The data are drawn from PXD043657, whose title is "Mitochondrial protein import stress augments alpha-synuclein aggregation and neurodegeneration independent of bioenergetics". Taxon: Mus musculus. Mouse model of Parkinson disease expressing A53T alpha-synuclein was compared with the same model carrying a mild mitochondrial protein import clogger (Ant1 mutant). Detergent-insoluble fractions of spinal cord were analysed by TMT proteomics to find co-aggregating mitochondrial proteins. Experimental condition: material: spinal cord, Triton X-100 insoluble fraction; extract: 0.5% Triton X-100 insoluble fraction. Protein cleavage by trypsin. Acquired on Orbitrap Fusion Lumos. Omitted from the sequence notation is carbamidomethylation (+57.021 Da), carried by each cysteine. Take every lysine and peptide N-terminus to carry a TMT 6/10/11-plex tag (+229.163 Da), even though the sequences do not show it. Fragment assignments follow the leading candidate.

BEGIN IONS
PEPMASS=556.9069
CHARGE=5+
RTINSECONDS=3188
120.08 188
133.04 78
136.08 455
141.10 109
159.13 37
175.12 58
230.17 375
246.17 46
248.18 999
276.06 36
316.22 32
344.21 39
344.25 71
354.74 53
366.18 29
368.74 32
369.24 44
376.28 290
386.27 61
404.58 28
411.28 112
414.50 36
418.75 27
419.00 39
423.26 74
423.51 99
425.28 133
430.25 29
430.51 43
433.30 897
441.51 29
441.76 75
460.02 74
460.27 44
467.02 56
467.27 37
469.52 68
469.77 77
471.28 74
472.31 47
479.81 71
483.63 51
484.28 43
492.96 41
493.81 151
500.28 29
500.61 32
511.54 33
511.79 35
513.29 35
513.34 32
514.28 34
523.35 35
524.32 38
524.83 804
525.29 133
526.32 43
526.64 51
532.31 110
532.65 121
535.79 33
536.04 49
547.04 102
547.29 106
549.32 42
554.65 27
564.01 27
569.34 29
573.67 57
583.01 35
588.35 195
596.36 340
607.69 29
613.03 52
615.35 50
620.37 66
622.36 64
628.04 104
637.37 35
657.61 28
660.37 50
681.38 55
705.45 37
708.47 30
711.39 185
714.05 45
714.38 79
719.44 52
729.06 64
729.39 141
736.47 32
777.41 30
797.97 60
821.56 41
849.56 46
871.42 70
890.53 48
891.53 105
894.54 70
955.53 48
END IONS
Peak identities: no assignments
Rank 1: not identified